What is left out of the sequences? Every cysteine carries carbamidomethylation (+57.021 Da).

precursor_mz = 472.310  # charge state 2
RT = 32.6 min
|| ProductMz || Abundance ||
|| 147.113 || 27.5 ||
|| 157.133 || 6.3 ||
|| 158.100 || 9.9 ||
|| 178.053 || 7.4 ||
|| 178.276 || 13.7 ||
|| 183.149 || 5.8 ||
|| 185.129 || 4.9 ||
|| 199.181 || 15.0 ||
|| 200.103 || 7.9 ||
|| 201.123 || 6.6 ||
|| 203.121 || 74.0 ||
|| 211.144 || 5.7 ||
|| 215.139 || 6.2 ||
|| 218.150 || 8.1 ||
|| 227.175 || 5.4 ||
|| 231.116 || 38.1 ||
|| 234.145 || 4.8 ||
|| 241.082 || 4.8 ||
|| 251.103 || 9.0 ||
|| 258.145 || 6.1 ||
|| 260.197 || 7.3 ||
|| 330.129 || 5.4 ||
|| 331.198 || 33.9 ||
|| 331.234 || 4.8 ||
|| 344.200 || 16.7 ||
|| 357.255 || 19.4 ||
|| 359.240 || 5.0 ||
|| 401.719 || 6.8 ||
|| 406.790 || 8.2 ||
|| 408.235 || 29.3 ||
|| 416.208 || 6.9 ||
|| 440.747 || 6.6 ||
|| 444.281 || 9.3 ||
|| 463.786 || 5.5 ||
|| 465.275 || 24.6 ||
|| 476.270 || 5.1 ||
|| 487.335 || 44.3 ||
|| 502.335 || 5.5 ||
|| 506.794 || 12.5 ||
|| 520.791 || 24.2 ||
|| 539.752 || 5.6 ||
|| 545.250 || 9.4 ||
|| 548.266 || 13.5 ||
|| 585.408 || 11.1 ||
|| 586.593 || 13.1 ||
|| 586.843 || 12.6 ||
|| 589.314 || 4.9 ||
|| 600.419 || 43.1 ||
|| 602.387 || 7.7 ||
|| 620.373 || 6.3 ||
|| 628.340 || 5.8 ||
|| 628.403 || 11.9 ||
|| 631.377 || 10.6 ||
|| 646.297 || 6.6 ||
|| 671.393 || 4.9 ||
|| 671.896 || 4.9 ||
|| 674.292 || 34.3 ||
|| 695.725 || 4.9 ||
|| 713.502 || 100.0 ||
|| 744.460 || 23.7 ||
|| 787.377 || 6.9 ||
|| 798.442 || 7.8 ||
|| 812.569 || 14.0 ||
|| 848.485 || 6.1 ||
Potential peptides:
  MVLIALRK (confidence 0.99)
PTMs: none
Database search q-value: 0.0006
Protein match: E3 ubiquitin-protein ligase listerin (LTN1, O94822)
Protein positions: 1007-1014
Organism: Homo sapiens
Neutral mass: 942.605 Da
Peak labels: 147.113: y1 | 487.335: y4 | 600.419: y5 | 713.502: y6 | 357.255: y6++ | 812.569: y7 | 406.790: y7++ | 231.116: b2 | 344.200: b3 | 203.121: a2 | 157.133: internal IA-CO | 185.129: internal IA | 199.181: internal LI-CO | 227.175: internal LI
Probable co-eluting peptide: RVCEEIAIIPSK (3+, m/z 472.26): 234.145: y2 | 331.198: y3 | 416.208: b3 | 444.281: y4 | 545.250: b4 | 628.403: y6 | 674.292: b5 | 787.377: b6

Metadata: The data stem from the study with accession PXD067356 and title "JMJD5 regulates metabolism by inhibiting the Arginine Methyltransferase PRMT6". Species in the dataset: Homo sapiens and Mus musculus. Enzyme: trypsin. Instrument: Orbitrap Fusion Lumos (fragmentation by HCD).